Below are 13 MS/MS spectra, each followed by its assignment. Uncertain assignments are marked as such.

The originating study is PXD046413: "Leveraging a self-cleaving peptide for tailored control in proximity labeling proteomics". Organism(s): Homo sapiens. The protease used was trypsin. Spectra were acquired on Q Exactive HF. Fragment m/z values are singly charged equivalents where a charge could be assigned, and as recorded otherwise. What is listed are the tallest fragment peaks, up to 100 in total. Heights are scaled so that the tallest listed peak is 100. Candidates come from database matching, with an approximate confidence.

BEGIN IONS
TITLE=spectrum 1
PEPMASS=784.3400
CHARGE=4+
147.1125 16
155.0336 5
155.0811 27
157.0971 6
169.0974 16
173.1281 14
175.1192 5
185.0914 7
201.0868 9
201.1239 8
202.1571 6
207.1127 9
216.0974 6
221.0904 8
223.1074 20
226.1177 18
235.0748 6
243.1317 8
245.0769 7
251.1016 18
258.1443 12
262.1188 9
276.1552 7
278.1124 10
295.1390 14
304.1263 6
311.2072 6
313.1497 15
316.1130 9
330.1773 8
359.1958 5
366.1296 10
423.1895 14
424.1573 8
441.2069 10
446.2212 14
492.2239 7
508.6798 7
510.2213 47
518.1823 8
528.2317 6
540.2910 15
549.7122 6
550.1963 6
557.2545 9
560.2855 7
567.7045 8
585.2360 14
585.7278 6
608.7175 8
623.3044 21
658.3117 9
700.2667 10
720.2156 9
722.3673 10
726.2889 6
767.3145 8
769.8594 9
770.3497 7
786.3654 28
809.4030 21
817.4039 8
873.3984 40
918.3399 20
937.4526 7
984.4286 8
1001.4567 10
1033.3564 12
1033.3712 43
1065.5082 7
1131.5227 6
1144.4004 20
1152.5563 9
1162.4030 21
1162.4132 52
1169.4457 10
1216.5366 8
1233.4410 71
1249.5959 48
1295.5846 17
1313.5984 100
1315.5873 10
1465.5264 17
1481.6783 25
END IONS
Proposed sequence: NSMHVDM[Dioxidation]ADEAYSIGPAPSQQSYLSM[Oxidation]EK, uncertain; or NSM[Dioxidation]HVDMADEAYSIGPAPSQQSYLSM[Oxidation]EK, uncertain
Too few site-determining ions to place the modification firmly.
From protein: Methylcrotonoyl-CoA carboxylase subunit alpha, mitochondrial (MCCC1, Q96RQ3); Position in protein: 85-112
Matched peaks for the first candidate: 147.1125 = y(1); 155.0811 = int(GP); 157.0971 = int(PS-28); 169.0974 = int(PA); 173.1281 = int(SI-28); 185.0914 = int(PS); 201.0868 = int(EA); 201.1239 = int(SI); 216.0974 = int(SQ); 223.1074 = int(YS-28); 226.1177 = int(GPA); 235.0748 = int(M[Dioxidation]A); 245.0769 = int(DE); 251.1016 = int(YS); 258.1443 = y(2)-18; 276.1552 = y(2); 295.1390 = int(PSQ-18); 313.1497 = int(PSQ); 316.1130 = int(ADE); 423.1895 = y(3); 424.1573 = b(7)^2; 441.2069 = int(PSQQ); 446.2212 = y(4)-64; 492.2239 = y(8)-18^2; 508.6798 = b(9)-17^2; 510.2213 = y(4); 608.7175 = b(11)-17^2; 623.3044 = y(5); 722.3673 = y(6)-64; 769.8594 = y(14)^2; 786.3654 = y(6); 809.4030 = y(7)-64; 817.4039 = y(15)-18^2; 873.3984 = y(7); 918.3399 = b(8); 937.4526 = y(8)-64; 984.4286 = y(8)-17; 1001.4567 = y(8); 1033.3712 = b(9); 1144.4004 = b(10)-18; 1152.5563 = y(10)-64; 1162.4132 = b(10); 1216.5366 = y(10); 1233.4410 = b(11); 1249.5959 = y(11)-64; 1295.5846 = y(11)-18; 1313.5984 = y(11); 1465.5264 = b(13)-18; 1481.6783 = y(13)

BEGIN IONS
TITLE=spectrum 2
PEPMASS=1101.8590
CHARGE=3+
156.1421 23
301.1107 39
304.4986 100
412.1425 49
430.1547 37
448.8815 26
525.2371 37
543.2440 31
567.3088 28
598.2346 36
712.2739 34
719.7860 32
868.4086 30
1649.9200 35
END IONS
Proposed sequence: EGDQIVGATIYFDNLQSGEVTQLLNTM[Oxidation]GHH, uncertain
Matched peaks: 412.1425 = b(4)-18; 430.1547 = b(4); 525.2371 = b(5)-18; 543.2440 = b(5); 598.2346 = y(5); 712.2739 = y(6)

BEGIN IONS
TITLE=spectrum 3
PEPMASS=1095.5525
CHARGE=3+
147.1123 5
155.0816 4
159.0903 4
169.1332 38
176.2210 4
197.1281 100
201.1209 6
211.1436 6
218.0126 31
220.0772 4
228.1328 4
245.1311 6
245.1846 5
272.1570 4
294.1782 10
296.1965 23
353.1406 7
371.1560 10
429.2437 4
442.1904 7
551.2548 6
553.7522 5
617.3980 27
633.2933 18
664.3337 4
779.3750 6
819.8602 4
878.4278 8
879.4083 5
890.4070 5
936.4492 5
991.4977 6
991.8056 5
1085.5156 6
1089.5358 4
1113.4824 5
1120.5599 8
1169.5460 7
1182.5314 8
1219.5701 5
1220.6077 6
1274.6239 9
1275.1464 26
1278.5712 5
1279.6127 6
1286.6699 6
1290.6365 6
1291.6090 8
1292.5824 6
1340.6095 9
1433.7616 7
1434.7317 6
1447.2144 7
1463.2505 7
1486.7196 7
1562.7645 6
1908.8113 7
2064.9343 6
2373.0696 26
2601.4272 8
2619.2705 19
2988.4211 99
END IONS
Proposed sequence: PVVPGTDAPITSLHEAHEFSNTYGFPIIFK, probable
Modifications: none; Precursor error: -6.0 ppm; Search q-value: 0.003; From protein: Pyruvate carboxylase, mitochondrial (PC, P11498); Position in protein: 165-194; Order not fixed by the main ion series: P1-V2, P4-D7, P9-H17, S20-F25, P26-I28
Matched peaks: 147.1123 = y(1); 169.1332 = a(2); 197.1281 = b(2); 294.1782 = y(2); 296.1965 = b(3); 371.1560 = int(PGTD); 442.1904 = int(PGTDA); 617.3980 = y(5); 1089.5358 = parent-18^3; 1274.6239 = y(22)^2; 1286.6699 = y(11); 1433.7616 = y(12); 1486.7196 = y(27)-17^2; 1562.7645 = y(13); 2619.2705 = y(23)

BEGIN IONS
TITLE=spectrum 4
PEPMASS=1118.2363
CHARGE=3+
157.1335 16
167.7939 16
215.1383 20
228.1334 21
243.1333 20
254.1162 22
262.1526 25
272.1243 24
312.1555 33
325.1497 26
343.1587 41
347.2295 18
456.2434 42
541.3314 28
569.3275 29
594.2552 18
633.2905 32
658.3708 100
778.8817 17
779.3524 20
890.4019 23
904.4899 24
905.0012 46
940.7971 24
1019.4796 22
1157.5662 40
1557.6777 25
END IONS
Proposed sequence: PSSALLELLDPEQNANFLDHYLDVPVDLSK, uncertain
Matched peaks: 215.1383 = int(LE-28); 243.1333 = int(LE); 254.1162 = b(3)-18; 272.1243 = b(3); 312.1555 = int(DVP); 325.1497 = b(4)-18; 343.1587 = b(4); 347.2295 = y(3); 456.2434 = b(5); 541.3314 = a(6); 569.3275 = b(6); 658.3708 = y(6); 1157.5662 = y(20)^2

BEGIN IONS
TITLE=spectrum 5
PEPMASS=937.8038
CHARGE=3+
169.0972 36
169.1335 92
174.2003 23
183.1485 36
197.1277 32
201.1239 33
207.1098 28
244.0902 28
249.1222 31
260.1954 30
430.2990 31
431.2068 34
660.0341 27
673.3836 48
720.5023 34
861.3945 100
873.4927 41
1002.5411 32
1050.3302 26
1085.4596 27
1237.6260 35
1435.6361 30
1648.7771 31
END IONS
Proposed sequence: PIETSSVM[Oxidation]PVIEFEYAESINEGLLK, probable
Modifications: oxidation on M8; Precursor error: -1.4 ppm; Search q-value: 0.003; From protein: Ribosome-releasing factor 2, mitochondrial (GFM2, Q969S9); Position in protein: 597-621; Order not fixed by the main ion series: P1-M8, P9-A16, S18-I19, N20-E21, G22-L23, L24-K25
Matched peaks: 183.1485 = a(2); 260.1954 = y(2); 430.2990 = y(4); 673.3836 = y(6); 861.3945 = b(8); 873.4927 = y(8); 1002.5411 = y(9)

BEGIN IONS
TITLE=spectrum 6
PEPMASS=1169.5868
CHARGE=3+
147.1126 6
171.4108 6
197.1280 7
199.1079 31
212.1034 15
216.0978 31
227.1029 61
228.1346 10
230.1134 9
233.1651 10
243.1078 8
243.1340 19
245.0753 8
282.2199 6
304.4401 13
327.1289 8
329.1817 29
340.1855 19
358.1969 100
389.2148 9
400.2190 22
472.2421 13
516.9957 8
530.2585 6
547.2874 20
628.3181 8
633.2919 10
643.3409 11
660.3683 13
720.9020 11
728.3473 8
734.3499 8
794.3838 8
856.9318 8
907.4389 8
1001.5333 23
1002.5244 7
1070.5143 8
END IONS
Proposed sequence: TNIAFLQNVLNNQQFLAGTVDTQFIDENPEL, probable
Modifications: none; Precursor error: +0.6 ppm; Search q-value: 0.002; From protein: Pyruvate carboxylase, mitochondrial (PC, P11498); Position in protein: 457-487; Order not fixed by the main ion series: T1-N2, Q7-V9, L10-E27, P29-L31
Matched peaks: 199.1079 = int(PE-28); 212.1034 = int(NP); 216.0978 = b(2); 227.1029 = int(PE); 228.1346 = int(NI); 230.1134 = int(TQ); 243.1078 = int(QN); 243.1340 = y(2)-18; 245.0753 = int(DE); 329.1817 = b(3); 340.1855 = y(3)-18; 358.1969 = y(3); 389.2148 = int(FLQ); 400.2190 = b(4); 472.2421 = y(4); 530.2585 = b(5)-17; 547.2874 = b(5); 643.3409 = b(6)-17; 660.3683 = b(6); 1001.5333 = b(9)

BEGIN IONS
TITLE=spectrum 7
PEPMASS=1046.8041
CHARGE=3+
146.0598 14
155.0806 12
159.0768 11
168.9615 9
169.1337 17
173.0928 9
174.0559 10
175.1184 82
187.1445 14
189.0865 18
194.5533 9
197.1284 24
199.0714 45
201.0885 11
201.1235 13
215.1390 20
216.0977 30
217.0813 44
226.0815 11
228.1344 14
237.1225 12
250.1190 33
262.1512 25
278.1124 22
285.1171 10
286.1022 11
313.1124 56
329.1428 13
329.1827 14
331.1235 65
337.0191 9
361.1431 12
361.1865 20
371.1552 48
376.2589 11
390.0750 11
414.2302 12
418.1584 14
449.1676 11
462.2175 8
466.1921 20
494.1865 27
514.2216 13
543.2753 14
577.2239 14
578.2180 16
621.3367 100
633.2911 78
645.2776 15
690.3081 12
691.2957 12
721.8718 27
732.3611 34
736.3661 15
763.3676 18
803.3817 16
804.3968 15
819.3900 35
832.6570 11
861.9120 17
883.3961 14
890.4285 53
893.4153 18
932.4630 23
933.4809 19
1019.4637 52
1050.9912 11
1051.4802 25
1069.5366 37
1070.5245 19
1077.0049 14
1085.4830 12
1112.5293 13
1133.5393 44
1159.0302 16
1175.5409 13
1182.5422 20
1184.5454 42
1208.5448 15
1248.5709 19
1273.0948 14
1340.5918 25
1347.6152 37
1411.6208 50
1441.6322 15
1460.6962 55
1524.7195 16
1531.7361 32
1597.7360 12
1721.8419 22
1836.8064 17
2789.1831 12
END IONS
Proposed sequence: DTNYTLNTDSLDW[Trp->Kynurenin]ALYDHLM[Oxidation]DFLADR, probable
Modifications: oxidation to kynurenine on W13 and oxidation on M20; Precursor error: -0.6 ppm; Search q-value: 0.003; From protein: Complement component 1 Q subcomponent-binding protein, mitochondrial (C1QBP, Q07021); Position in protein: 221-246; Order not fixed by the main ion series: D1-T2, T5-N7, T8-D9, S10-D12, W13-A14, H18-L19, F22-L23, A24-D25
Matched peaks: 175.1184 = y(1); 189.0865 = a(2); 199.0714 = b(2)-18; 217.0813 = b(2); 313.1124 = b(3)-18; 329.1827 = int(TLN); 331.1235 = b(3); 361.1865 = y(3); 418.1584 = int(NTDS); 466.1921 = a(4); 494.1865 = b(4); 577.2239 = b(5)-18; 578.2180 = b(5)-17; 621.3367 = y(5); 690.3081 = b(6)-18; 691.2957 = b(6)-17; 736.3661 = y(6); 883.3961 = y(7); 893.4153 = y(14)^2; 1050.9912 = y(17)^2; 1069.5366 = y(9)-64; 1133.5393 = y(9); 1159.0302 = y(19)^2; 1248.5709 = y(10); 1411.6208 = y(11); 1524.7195 = y(12)

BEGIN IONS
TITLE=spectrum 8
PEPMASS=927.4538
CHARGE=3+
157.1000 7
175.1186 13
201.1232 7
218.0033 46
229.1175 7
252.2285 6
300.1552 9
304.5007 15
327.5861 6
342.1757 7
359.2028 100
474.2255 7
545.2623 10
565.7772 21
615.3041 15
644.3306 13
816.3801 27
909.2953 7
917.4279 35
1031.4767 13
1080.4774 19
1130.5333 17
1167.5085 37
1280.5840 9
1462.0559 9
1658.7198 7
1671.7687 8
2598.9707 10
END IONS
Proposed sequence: LLGM[Oxidation]EAAGSAGGVVEAAISYTGDVADPSR, probable
Modifications: oxidation on M4; Precursor error: +2.2 ppm; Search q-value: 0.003; From protein: Pyruvate carboxylase, mitochondrial (PC, P11498); Position in protein: 687-715; Order not fixed by the main ion series: L1-A10, V14-A17, Y20-T21, G22-D23, P27-S28
Matched peaks: 175.1186 = y(1); 201.1232 = int(IS); 229.1175 = int(VE); 300.1552 = int(VEA); 342.1757 = y(3)-17; 359.2028 = y(3); 474.2255 = y(4); 545.2623 = y(5); 644.3306 = y(6); 816.3801 = y(8); 917.4279 = b(10); 1031.4767 = b(12); 1080.4774 = y(10); 1130.5333 = b(13); 1167.5085 = y(11); 1280.5840 = y(12)

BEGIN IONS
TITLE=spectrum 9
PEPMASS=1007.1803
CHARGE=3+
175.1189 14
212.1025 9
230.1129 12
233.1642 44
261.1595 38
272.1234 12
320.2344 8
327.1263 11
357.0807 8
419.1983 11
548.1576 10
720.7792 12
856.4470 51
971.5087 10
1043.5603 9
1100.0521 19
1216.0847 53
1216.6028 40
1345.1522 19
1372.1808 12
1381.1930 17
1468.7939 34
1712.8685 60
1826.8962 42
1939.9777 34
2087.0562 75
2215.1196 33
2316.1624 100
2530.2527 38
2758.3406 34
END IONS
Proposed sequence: FLAGTVDTQFIDENPELFQLRPAQNR, probable
Modifications: none; Precursor error: -0.3 ppm; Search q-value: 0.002; From protein: Pyruvate carboxylase, mitochondrial (PC, P11498); Position in protein: 471-496; Order not fixed by the main ion series: F1-L2, A3-T5, E13-N14, P15-N25
Matched peaks: 175.1189 = y(1); 212.1025 = int(NP); 230.1129 = int(TQ); 233.1642 = a(2); 261.1595 = b(2); 856.4470 = y(14)^2; 1216.0847 = y(20)^2; 1468.7939 = y(12); 1826.8962 = y(15); 1939.9777 = y(16); 2087.0562 = y(17); 2215.1196 = y(18); 2316.1624 = y(19); 2530.2527 = y(21)

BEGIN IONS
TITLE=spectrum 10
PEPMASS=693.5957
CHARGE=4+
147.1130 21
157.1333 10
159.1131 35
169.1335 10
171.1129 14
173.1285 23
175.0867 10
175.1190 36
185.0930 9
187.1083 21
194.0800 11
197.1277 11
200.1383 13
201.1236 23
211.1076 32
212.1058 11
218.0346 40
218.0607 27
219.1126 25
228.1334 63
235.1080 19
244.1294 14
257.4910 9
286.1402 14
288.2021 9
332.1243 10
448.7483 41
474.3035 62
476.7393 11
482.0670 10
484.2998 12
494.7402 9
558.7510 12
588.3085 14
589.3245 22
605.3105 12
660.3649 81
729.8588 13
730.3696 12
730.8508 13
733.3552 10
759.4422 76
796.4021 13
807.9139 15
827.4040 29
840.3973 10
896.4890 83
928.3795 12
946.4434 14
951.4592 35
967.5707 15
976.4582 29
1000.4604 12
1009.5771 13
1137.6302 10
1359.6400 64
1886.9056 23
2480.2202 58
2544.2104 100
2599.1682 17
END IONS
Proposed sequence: VQAERPDTM[+15.9949]LGVVC[+119.0041]GALHVADVSLR, uncertain
Matched peaks: 159.1131 = int(VS-28); 171.1129 = int(LG); 173.1285 = int(SL-28); 175.1190 = y(1); 187.1083 = int(VS); 200.1383 = a(2); 201.1236 = int(SL); 211.1076 = b(2)-17; 228.1334 = b(2); 286.1402 = int(VAD); 288.2021 = y(2); 448.7483 = y(8)^2; 474.3035 = y(4); 589.3245 = y(5); 660.3649 = y(6); 729.8588 = y(13)^2; 759.4422 = y(7); 796.4021 = b(7); 807.9139 = y(15)^2; 896.4890 = y(8); 1009.5771 = y(9); 1137.6302 = y(11); 1359.6400 = y(12); 2480.2202 = y(23)-64; 2544.2104 = y(23)

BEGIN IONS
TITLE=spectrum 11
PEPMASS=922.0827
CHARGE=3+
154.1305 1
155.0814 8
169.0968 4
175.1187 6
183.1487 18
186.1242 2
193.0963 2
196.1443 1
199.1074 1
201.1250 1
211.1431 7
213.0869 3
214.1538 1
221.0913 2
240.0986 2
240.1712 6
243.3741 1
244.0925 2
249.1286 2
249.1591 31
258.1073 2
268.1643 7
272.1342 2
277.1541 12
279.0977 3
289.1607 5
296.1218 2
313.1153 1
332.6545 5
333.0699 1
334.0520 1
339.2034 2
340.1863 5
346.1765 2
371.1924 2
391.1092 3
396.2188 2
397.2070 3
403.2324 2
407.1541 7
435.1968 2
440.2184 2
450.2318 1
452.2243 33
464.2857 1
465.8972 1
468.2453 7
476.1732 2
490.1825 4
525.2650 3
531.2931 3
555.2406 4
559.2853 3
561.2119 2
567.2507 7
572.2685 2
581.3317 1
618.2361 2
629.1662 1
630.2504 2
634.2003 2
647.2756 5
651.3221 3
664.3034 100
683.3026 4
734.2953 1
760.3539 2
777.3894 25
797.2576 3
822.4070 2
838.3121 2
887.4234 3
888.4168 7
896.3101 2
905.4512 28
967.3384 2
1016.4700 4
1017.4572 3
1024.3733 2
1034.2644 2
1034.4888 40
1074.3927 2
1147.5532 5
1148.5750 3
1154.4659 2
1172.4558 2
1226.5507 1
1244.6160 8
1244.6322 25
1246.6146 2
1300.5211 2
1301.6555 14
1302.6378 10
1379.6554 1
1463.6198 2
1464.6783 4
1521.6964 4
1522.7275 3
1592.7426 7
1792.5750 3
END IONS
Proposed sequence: YIYDQC[+119.0041]PAVAGYGPIEQLPDYNR, outside chance
Matched peaks: 155.0814 = int(GP); 169.0968 = int(PA); 175.1187 = y(1); 183.1487 = int(PI-28); 193.0963 = int(GY-28); 211.1431 = int(PI); 213.0869 = int(PD); 221.0913 = int(GY); 240.0986 = int(EQ-18); 244.0925 = int(DQ); 249.1591 = a(2); 258.1073 = int(EQ); 268.1643 = int(PAV); 272.1342 = y(2)-17; 277.1541 = b(2); 279.0977 = int(YD); 289.1607 = y(2); 332.6545 = y(5)^2; 339.2034 = int(QLP); 340.1863 = int(PIE); 371.1924 = int(IEQ); 391.1092 = int(C[+119.0041]PA); 397.2070 = int(GPIE); 407.1541 = int(YDQ); 435.1968 = y(3)-17; 440.2184 = b(3); 452.2243 = y(3); 468.2453 = int(PIEQ); 555.2406 = b(4); 559.2853 = int(PAVAGY); 567.2507 = y(4); 581.3317 = int(PIEQL); 629.1662 = int(YDQC[+119.0041]); 647.2756 = y(5)-17; 651.3221 = y(11)^2; 664.3034 = y(5); 683.3026 = b(5); 760.3539 = y(6)-17; 777.3894 = y(6); 887.4234 = y(7)-18; 888.4168 = y(7)-17; 905.4512 = y(7); 1016.4700 = y(8)-18; 1017.4572 = y(8)-17; 1034.4888 = y(8); 1147.5532 = y(9); 1154.4659 = b(9)-18; 1172.4558 = b(9); 1244.6322 = y(10); 1300.5211 = b(11); 1301.6555 = y(11); 1463.6198 = b(12); 1592.7426 = y(14)

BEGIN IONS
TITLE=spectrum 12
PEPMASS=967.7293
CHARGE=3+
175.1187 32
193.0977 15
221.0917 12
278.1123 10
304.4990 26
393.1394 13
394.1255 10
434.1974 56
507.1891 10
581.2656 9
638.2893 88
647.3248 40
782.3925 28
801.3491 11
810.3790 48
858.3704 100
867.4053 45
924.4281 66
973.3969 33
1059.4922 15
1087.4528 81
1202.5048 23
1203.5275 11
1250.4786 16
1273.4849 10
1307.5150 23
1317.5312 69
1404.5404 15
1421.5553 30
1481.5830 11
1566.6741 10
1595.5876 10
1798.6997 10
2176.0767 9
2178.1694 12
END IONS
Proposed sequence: R[Dimethyl]GAYGGGYGGYDDYNGYNDGYGFGSDR, favoured
Matched peaks: 175.1187 = y(1); 193.0977 = int(YG-28); 221.0917 = int(YG); 278.1123 = int(YN); 393.1394 = int(DYN); 394.1255 = int(YDD); 434.1974 = y(4); 581.2656 = y(5); 638.2893 = y(6); 647.3248 = b(7); 782.3925 = a(8); 801.3491 = y(7); 810.3790 = b(8); 858.3704 = y(8); 867.4053 = b(9); 924.4281 = b(10); 973.3969 = y(9); 1087.4528 = y(10); 1202.5048 = b(12); 1307.5150 = y(12); 1317.5312 = b(13); 1404.5404 = y(13)-17; 1421.5553 = y(13)

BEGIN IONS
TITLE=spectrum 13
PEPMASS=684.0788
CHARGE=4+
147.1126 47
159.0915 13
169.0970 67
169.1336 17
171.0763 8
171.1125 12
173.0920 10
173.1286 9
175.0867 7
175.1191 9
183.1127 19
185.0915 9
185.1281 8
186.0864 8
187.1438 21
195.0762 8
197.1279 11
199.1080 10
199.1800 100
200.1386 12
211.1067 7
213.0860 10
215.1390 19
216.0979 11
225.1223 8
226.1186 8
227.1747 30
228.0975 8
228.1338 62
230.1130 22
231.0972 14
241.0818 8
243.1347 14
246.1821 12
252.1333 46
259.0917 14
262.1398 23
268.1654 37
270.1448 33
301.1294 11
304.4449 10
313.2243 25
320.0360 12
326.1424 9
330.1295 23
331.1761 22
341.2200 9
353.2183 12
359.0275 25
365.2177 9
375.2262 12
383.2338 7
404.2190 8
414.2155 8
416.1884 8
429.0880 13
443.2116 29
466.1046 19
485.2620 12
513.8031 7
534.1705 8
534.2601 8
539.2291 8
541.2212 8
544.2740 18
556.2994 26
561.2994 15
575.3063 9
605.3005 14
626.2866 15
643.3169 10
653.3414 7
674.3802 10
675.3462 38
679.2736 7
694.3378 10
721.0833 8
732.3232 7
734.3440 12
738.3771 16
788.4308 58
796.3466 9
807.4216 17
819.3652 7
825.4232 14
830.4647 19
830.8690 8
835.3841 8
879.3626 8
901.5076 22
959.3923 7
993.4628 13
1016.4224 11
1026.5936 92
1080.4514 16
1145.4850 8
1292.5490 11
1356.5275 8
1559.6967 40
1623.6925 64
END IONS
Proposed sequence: IIEEAPATIATPAVFEHM[+15.9949]EQC[+119.0041]AVK, outside chance
Matched peaks: 147.1126 = y(1); 199.1800 = a(2); 227.1747 = b(2); 246.1821 = y(2); 485.2620 = b(4); 539.2291 = y(4); 556.2994 = b(5); 653.3414 = b(6); 796.3466 = y(6); 807.4216 = b(8)-18; 825.4232 = b(8); 879.3626 = y(7)-64; 1016.4224 = y(8)-64; 1356.5275 = y(10); 1559.6967 = y(13)-64; 1623.6925 = y(13)